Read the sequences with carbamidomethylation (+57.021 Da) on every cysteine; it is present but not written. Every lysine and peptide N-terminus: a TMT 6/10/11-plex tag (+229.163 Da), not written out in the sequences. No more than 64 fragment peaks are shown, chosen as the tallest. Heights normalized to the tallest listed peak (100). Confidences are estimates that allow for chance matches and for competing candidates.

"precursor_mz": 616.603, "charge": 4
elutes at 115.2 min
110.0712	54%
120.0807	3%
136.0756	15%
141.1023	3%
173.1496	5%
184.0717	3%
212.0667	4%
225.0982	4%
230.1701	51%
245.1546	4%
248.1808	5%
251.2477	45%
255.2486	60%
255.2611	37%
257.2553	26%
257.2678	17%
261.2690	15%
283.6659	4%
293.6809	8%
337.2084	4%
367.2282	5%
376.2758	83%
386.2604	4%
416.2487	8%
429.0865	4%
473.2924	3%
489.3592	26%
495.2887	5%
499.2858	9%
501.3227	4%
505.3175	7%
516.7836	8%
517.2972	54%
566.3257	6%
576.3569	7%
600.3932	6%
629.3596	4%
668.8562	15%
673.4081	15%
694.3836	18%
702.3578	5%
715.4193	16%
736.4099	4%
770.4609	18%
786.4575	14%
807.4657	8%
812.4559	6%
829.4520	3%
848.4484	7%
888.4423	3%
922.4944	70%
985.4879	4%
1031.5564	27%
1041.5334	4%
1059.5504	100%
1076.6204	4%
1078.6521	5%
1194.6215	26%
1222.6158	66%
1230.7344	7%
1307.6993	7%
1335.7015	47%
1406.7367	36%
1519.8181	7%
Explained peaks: 1059.5504 b7, 376.2758 y1, 922.4944 b6, 1222.6158 b8, 110.0712 immonium H, 230.1701 cleaved tag, 1335.7015 b9, 1406.7367 b10, 1031.5564 a7, 489.3592 y2, 1194.6215 a8, 694.3836 b4, 136.0756 immonium Y, 807.4657 b5, 1519.8181 b11, 1307.6993 a9, 600.3932 y3-17, 566.3257 b3, 495.2887 b2, 367.2282 b1, 1041.5334 b7-18, 283.6659 b3(2+)
Proposed sequence: HQAQIDHYLALVNNQIK
Match confidence: confident, 99%
Calculated monoisotopic mass: 2462.3800 Da
Matched intensity: 58%
Bond coverage: 13 of 16
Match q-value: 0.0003
Residues whose order the peaks leave open: V12-Q15

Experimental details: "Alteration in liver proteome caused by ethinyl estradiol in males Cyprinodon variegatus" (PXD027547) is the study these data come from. Sample species: Cyprinodon variegatus. Sample details: run type: fraction series; material: liver; sex: male; TMT mix: 5 ethinyl estradiol 100 ng/L pools and 5 solvent control (DMSO) pools; time: 7 days exposure. Digestion was done with trypsin. For these measurements the instrument was LTQ Orbitrap Elite.